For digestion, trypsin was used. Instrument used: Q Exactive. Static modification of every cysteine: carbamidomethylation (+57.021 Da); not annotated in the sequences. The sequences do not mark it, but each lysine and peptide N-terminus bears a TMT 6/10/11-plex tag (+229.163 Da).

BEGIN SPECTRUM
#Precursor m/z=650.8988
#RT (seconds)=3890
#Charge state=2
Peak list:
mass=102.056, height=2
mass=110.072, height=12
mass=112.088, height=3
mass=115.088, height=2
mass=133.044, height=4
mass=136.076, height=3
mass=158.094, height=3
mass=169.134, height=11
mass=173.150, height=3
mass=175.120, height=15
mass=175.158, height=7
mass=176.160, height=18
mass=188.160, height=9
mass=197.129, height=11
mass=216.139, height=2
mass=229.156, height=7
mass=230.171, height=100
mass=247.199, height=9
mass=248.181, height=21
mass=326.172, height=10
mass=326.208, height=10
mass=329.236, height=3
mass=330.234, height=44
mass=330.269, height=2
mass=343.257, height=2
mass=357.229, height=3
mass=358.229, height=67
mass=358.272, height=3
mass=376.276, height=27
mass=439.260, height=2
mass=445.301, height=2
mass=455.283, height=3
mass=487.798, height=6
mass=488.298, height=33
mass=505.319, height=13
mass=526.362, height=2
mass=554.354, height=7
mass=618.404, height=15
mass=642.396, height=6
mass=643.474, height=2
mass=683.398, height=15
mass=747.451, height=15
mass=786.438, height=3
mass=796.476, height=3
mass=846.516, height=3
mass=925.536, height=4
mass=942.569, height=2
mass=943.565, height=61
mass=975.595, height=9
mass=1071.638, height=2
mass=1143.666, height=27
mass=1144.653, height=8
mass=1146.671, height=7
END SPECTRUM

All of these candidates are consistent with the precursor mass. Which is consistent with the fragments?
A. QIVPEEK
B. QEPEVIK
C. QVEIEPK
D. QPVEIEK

Best fit: D
Matched b and y ions by option: 6 for A, 4 for B, 4 for C and 12 for D.

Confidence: very high, 99%
Peak annotations: 102.056 immonium E; 169.134 internal-PV-CO; 197.129 internal-PV; 230.171 whole tag; 326.172 internal-PVE; 330.234 a1+; 358.229 b1+; 376.276 y1+; 455.283 b2+; 488.298 y2-NH3+; 505.319 y2+; 526.362 a3+; 554.354 b3+; 618.404 y3+; 642.396 precursor-NH3++; 683.398 b4+; 747.451 y4+; 796.476 b5+; 846.516 y5+; 925.536 b6+; 943.565 y6+